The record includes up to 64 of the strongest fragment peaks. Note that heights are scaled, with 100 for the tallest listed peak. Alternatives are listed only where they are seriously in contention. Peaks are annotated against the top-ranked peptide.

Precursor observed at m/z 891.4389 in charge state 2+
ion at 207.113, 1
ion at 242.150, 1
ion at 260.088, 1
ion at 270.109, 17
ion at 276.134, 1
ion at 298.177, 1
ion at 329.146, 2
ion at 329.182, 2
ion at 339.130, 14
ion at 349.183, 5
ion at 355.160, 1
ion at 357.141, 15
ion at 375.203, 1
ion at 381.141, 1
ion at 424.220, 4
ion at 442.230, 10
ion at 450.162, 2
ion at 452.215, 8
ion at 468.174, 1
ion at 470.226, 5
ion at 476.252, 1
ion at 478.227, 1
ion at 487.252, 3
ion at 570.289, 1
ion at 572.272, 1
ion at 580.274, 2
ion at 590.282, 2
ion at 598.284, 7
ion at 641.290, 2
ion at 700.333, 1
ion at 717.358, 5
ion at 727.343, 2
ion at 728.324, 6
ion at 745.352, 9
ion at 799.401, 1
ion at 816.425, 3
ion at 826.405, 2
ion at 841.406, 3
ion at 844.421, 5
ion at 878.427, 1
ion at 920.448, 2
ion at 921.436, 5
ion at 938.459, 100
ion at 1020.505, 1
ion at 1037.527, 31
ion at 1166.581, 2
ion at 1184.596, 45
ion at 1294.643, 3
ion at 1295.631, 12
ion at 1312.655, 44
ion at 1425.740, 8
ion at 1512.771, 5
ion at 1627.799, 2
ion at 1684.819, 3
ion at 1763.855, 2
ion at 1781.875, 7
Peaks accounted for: int IQ (242.150), int GDS (260.088), b(3) (270.109), int QF (276.134), int PLS (298.177), a(4) (329.146), int SIQ (329.182), b(4)-H2O (339.130), y(3) (349.183), b(4) (357.141), int QFV (375.203), a(5) (442.230), b(5)-H2O (452.215), b(5) (470.226), int SIQF (476.252), y(4) (478.227), a(6) (570.289), b(6)-H2O (580.274), int PLSYE (590.282), b(6) (598.284), y(5) (641.290), a(7) (717.358), b(7)-H2O (727.343), y(6) (728.324), b(7) (745.352), a(8) (816.425), b(8)-H2O (826.405), y(7) (841.406), b(8) (844.421), y(8)-H2O (920.448), y(8)-NH3 (921.436), y(8) (938.459), y(9)-NH3 (1020.505), y(9) (1037.527), y(10)-H2O (1166.581), y(10) (1184.596), y(11)-H2O (1294.643), y(11)-NH3 (1295.631), y(11) (1312.655), y(12) (1425.740), y(13) (1512.771), y(14) (1627.799), y(15) (1684.819), prec (1781.875)
Proposed sequence: PGDSIQFVPLSYESSR (confidence 99%)
Mods: none
Precursor mass error: +0.0 ppm
Matched intensity: 95%
Species: Saccharomyces cerevisiae
Observed mass: 1780.863 Da

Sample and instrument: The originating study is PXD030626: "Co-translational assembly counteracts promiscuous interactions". Source species: Saccharomyces cerevisiae. Experimental condition: material: affinity pull-down eluate. Enzyme used for proteolysis: trypsin. Spectrometer: Orbitrap Fusion Lumos. The software merged each recognised isotope cluster into one peak at charge 1.